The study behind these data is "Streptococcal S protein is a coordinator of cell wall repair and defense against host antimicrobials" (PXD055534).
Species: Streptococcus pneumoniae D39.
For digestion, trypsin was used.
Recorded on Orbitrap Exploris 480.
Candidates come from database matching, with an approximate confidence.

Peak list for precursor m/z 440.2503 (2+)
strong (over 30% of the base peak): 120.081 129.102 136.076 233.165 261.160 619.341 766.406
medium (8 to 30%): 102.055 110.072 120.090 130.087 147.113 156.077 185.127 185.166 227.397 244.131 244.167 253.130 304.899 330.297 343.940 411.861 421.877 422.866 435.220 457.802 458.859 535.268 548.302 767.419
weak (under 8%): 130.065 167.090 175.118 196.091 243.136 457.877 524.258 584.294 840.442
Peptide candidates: {"LFALSSNK": "confident"}
PTMs: none
Monoisotopic mass: 878.4862 Da
Mass error: -0.1 ppm
From protein: Ribose-phosphate pyrophosphokinase 1 (prs1, P65239)
Organism: Streptococcus pneumoniae
Measured neutral mass: 878.486 Da
Assignments: 120.081 is imm. F; 619.341 is b6; 233.165 is a2; 129.102 is y1-H2O; 766.406 is y7; 261.160 is b2; 435.220 is y4; 548.302 is y5; 147.113 is y1; 130.087 is y1-NH3; 244.131 is y2-NH3; 185.127 is internal-AL